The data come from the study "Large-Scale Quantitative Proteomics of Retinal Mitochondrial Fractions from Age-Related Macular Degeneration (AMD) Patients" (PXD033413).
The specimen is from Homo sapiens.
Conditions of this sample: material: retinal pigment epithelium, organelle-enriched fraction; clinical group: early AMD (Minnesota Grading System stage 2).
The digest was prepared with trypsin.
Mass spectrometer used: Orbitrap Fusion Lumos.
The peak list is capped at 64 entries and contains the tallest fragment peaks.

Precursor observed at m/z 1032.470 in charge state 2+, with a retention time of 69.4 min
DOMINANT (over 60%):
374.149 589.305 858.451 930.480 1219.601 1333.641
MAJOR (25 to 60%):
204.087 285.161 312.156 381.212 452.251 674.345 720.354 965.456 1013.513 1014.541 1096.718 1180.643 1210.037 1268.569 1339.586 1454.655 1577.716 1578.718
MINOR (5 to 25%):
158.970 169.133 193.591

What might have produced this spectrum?
VNC[+57.0215]LDENGMTPLMHAAYK (prob. 0.99)

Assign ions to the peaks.
374.149 b3, 381.212 y3, 452.251 y4, 589.305 y5, 720.354 y6, 930.480 y8, 1013.513 y9-H2O, 1219.601 y11, 1333.641 y12, 1577.716 y14, 1578.718 y14 isotope

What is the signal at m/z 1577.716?
It is y14 at m/z 1577.716: the last 14 residues (DENGMTPLMHAAYK), charge 1+.

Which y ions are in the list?
y3, y4, y5, y6, y8, y11, y12 and y14.

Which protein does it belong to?
Ankyrin repeat and MYND domain-containing protein 2 (ANKMY2, Q8IV38), residues 39 to 56.